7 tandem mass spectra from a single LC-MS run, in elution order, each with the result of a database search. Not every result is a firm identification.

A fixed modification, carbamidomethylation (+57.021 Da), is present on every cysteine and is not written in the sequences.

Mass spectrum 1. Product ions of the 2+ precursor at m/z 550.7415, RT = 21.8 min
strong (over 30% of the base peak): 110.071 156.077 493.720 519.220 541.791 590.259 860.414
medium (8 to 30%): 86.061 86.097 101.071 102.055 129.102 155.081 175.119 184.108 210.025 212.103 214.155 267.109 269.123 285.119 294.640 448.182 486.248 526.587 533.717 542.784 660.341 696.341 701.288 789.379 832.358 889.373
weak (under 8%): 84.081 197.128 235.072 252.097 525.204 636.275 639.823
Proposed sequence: NPGNQAAYEH
Probability correct: 0.99
PTMs: none; Calculated monoisotopic mass: 1099.4683 Da; Backbone bonds with an ion: 8 of 9; Organism: Homo sapiens
Fragment assignments: 101.071: imm(Q), 102.055: imm(E), 110.071: imm(H), 155.081: int. PG, 156.077: y1, 184.108: a2, 212.103: b2, 252.097: b3-NH3, 267.109: y2-H2O, 269.123: b3, 285.119: y2, 448.182: y3, 493.720: y9(2+), 519.220: y4, 590.259: y5, 636.275: b7-NH3, 701.288: y6-NH3, 832.358: y7, 889.373: y8

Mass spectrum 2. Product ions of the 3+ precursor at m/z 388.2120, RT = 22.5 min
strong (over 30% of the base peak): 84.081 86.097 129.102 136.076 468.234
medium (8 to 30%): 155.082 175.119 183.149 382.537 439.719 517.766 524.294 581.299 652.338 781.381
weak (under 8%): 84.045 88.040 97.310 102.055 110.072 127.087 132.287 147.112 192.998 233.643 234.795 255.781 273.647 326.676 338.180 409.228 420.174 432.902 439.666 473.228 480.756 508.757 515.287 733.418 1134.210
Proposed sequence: KVGPEADKYR
Probability correct: 0.99
PTMs: none; Calculated monoisotopic mass: 1161.6142 Da; Backbone bonds with an ion: 9 of 9; Organism: Homo sapiens
Fragment assignments: 84.045: imm(E-H2O), 84.081: imm(K-NH3), 88.040: imm(D), 102.055: imm(E), 136.076: imm(Y), 175.119: y1, 233.643: y3(2+), 326.676: y5(2+), 338.180: y2, 382.537: precursor-NH3(3+), 439.719: y7(2+), 468.234: y8(2+), 508.757: y9-H2O(2+), 517.766: y9(2+), 581.299: y4, 652.338: y5, 781.381: y6

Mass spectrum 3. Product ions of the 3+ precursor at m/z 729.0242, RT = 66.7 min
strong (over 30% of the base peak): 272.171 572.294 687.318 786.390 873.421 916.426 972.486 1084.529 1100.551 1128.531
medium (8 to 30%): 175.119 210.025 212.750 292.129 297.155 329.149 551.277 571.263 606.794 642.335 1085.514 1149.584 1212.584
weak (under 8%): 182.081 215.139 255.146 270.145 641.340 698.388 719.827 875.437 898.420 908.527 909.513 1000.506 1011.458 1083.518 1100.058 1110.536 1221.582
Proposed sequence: YQAAHPTFPAQVSVDGGWPR selected as M+1
Probability correct: 0.90
PTMs: none; Calculated monoisotopic mass: 2183.0548 Da; Backbone bonds with an ion: 11 of 19; Organism: Homo sapiens
Fragment assignments: 175.119: y1, 255.146: y2-NH3, 272.171: y2, 292.129: b2, 297.155: int. PAQ, 571.263: b5, 572.294: y5, 606.794: b11(2+), 687.318: y6, 786.390: y7, 873.421: y8, 898.420: b8-H2O, 916.426: b8, 972.486: y9, 1083.518: y10-NH3, 1084.529: b10, 1100.551: y10, 1212.584: b11

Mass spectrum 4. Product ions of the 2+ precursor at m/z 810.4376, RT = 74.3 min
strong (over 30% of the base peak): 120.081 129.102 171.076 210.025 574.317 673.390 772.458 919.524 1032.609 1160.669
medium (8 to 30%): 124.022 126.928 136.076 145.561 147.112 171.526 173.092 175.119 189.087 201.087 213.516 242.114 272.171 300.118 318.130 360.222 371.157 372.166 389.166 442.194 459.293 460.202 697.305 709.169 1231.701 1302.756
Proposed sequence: STEAAQLFVVDVNVK
Probability correct: 0.99
PTMs: none; Calculated monoisotopic mass: 1618.8566 Da; Backbone bonds with an ion: 12 of 14; Organism: Homo sapiens
Fragment assignments: 120.081: imm(F), 129.102: y1-H2O, 147.112: y1, 171.076: b2-H2O, 173.092: int. EA-CO, 189.087: b2, 201.087: int. EA, 300.118: b3-H2O, 318.130: b3, 360.222: y3, 371.157: b4-H2O, 389.166: b4, 442.194: b5-H2O, 459.293: y4, 460.202: b5, 574.317: y5, 673.390: y6, 772.458: y7, 919.524: y8, 1032.609: y9, 1160.669: y10, 1231.701: y11, 1302.756: y12

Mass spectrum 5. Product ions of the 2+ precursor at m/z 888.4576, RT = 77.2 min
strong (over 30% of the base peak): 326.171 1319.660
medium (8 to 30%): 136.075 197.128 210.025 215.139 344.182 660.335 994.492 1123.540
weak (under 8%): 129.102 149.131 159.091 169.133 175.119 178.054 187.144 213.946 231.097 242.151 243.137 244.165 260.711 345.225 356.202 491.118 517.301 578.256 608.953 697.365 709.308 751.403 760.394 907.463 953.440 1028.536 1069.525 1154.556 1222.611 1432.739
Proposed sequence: ITELPVESFQN[+0.9840]ATGLR
Probability correct: 0.60
Other contenders: ITELPVESFQ[+0.9840]NATGLR [0.40]
The fragments leave the site open.
Organism: Homo sapiens
Fragment assignments, assuming the first: 175.119: y1, 187.144: a2, 197.128: b2-H2O, 215.139: b2, 231.097: int. TE, 326.171: b3-H2O, 344.182: b3, 345.225: y3, 660.335: y12(2+), 760.394: y7, 907.463: y8, 994.492: y9, 1123.540: y10, 1222.611: y11, 1319.660: y12, 1432.739: y13

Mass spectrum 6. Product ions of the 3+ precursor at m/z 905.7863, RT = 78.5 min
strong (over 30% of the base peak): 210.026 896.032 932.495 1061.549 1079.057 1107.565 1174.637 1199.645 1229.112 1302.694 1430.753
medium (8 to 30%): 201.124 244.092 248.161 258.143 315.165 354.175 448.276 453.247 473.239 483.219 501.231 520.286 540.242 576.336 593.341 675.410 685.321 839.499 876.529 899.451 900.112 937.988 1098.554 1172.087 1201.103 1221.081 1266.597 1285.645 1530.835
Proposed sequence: SGLGGEGPGESEKVQQLEEQVQSLTK selected as M+1
Probability correct: 0.90
PTMs: none; Calculated monoisotopic mass: 2713.3406 Da; Backbone bonds with an ion: 14 of 25; Organism: Homo sapiens
Fragment assignments: 201.124: int. SL, 244.092: int. GGE, 248.161: y2, 258.143: b3, 315.165: b4, 354.175: b5-H2O, 448.276: y4, 473.239: a6, 483.219: b6-H2O, 501.231: b6, 540.242: b7-H2O, 576.336: y5, 675.410: y6, 899.451: precursor-H2O(3+), 1061.549: y9, 1079.057: y19(2+), 1098.554: y20-H2O(2+), 1107.565: y20(2+), 1172.087: y21(2+), 1174.637: y10, 1229.112: y23(2+), 1266.597: b14-H2O, 1285.645: y24(2+), 1302.694: y11, 1430.753: y12

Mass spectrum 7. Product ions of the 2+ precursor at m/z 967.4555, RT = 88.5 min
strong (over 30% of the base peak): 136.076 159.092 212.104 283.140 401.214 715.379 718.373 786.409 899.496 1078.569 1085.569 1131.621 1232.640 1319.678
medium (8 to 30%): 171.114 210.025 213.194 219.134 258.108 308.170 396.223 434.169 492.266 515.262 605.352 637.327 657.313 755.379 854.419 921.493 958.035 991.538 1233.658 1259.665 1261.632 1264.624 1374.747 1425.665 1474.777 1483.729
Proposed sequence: YSNSYSFWLASLNPER
Probability correct: 0.99
PTMs: none; Calculated monoisotopic mass: 1932.9006 Da; Backbone bonds with an ion: 8 of 15; Organism: Homo sapiens
Fragment assignments: 136.076: imm(Y), 159.092: imm(W), 212.104: int. NP, 401.214: y3, 434.169: b4-H2O, 515.262: y4, 715.379: y6, 786.409: y7, 899.496: y8, 1085.569: y9, 1232.640: y10, 1319.678: y11

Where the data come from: organism=Homo sapiens. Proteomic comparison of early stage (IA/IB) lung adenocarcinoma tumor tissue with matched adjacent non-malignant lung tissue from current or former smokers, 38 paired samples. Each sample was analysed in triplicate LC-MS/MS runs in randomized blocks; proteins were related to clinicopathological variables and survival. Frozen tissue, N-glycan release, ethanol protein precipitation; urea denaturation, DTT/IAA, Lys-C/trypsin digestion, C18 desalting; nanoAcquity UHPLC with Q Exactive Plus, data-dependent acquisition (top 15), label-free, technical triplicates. Experimental condition: material: lung tissue; clinical group: adjacent non-malignant lung tissue; method: nanoLC-MS/MS, Q Exactive Plus, data-dependent, label-free. Fragmentation was done with HCD.